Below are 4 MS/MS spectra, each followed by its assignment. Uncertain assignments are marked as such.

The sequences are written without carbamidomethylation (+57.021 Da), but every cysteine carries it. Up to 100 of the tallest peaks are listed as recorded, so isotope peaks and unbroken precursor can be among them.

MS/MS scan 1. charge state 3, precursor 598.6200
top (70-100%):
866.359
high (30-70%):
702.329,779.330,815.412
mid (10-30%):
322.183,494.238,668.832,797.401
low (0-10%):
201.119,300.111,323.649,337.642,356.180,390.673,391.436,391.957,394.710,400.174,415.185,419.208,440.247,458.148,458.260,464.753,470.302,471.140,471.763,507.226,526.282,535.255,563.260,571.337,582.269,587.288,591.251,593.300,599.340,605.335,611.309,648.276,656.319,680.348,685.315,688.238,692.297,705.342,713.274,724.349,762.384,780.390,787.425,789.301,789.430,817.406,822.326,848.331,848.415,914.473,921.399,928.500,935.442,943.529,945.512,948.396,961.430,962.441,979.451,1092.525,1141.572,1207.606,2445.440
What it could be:
1) TDLEKDIISDTS[-18.0106]GDFR 20%
2) TDLEKDIISDT[-18.0106]SGDFR 5%
3) TDLEKDIISD[-18.0106]TSGDFR 5%
4) TDLEKDIISDTSGD[-18.0106]FR 5%
Measured neutral mass: 1792.838 Da
Peak annotations (first sequence): y(2) = 322.183, y(4) = 494.238, y(5) = 563.260, y(7) = 779.330, y(8) = 866.359, y(9) = 979.451, y(10) = 1092.525, b(6) = 702.329, b(7) = 815.412, b(8) = 928.500, b(8)++ = 464.753, y(3)-H2O = 419.208, y(6)-H2O++ = 323.649, y(9)-H2O = 961.430, y(13)-NH3++ = 724.349, y(14)-H2O++ = 780.390, b(6)-NH3 = 685.315, b(7)-H2O = 797.401, y(9)-H2O 13C = 962.441

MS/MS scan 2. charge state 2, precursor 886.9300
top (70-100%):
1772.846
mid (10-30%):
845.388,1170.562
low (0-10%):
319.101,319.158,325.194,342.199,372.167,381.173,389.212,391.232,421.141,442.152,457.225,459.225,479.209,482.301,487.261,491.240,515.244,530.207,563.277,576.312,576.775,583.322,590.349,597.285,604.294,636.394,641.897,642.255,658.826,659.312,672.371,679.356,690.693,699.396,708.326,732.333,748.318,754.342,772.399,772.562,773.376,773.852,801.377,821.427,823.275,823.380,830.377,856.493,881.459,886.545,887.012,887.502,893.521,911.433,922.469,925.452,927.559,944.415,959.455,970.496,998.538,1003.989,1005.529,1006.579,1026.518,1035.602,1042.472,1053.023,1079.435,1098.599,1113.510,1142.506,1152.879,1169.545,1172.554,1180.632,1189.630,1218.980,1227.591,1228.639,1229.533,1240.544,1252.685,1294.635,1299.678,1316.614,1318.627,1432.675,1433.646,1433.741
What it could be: no reliable match
Measured neutral mass: 1771.845 Da

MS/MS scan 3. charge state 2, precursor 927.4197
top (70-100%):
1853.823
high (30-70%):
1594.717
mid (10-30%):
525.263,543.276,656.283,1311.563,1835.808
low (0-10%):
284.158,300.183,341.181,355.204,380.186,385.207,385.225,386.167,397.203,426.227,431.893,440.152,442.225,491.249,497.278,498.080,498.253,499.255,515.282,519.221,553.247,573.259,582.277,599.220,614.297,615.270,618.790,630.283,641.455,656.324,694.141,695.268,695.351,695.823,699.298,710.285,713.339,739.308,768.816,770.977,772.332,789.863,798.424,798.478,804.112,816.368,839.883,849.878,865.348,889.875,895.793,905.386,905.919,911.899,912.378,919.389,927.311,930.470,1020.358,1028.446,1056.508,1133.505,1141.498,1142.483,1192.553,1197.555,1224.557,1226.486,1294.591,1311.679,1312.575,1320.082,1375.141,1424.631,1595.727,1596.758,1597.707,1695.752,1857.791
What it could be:
1) TGTP[+15.9949]GLP[+15.9949]GP[+15.9949]P[+15.9949]GPMGP[+15.9949]P[+15.9949]GDR 25%
Measured neutral mass: 1852.825 Da
Peak annotations: y(5) = 573.259, y(6) = 630.283, y(10) = 1028.446, y(11) = 1141.498, y(13) = 1311.563, y(13)++ = 656.283, y(14) = 1424.631, y(16) = 1594.717, y(17) = 1695.752, b(6) = 543.276, b(7) = 656.324, b(8) = 713.339, b(13) = 1224.557, y(17)-NH3++ = 839.883, b(6)-H2O = 525.263, a(6) = 515.282, precursor = 1853.823, P[+15.9949]GL internal = 284.158, GLP[+15.9949]G internal = 341.181, TP[+15.9949]GL internal = 385.207, y(13) 13C = 1312.575, y(16) 13C = 1595.727

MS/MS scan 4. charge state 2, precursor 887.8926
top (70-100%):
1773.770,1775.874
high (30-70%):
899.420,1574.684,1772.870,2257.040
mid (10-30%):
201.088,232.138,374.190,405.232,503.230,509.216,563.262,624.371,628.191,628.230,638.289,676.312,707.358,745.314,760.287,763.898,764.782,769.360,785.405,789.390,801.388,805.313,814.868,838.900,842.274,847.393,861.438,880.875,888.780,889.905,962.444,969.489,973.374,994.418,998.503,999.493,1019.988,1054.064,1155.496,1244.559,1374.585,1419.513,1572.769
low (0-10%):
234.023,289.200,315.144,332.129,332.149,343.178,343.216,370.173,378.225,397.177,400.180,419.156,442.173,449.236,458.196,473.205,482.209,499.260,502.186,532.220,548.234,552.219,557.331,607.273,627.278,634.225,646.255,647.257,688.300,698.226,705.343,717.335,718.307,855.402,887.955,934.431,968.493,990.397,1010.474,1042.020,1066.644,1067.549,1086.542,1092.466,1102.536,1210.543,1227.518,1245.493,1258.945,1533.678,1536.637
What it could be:
1) EAAQMDMVNDGVED[-18.0106]LR 15%
2) EAAQMDMVND[-18.0106]GVEDLR 15%
3) EAAQMDMVNDGVE[-18.0106]DLR 10%
Measured neutral mass: 1773.771 Da
Peak annotations (first sequence): y(8) = 899.420, y(9) = 998.503, y(11) = 1244.559, y(12)++ = 688.300, y(14) = 1574.684, b(2) = 201.088, b(4) = 400.180, b(6) = 646.255, b(9) = 990.397, y(11)-NH3 = 1227.518, y(15)-NH3++ = 814.868, b(6)-H2O = 628.230, b(9)-NH3 = 973.374

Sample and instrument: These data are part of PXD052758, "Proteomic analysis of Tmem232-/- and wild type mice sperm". Source organism: Mus musculus. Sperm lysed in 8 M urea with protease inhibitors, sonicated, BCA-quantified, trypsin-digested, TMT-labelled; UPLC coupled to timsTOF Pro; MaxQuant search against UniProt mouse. The digesting enzyme was trypsin. Instrument | timsTOF Pro. Charge deconvolution was applied to those fragments whose charge was readable.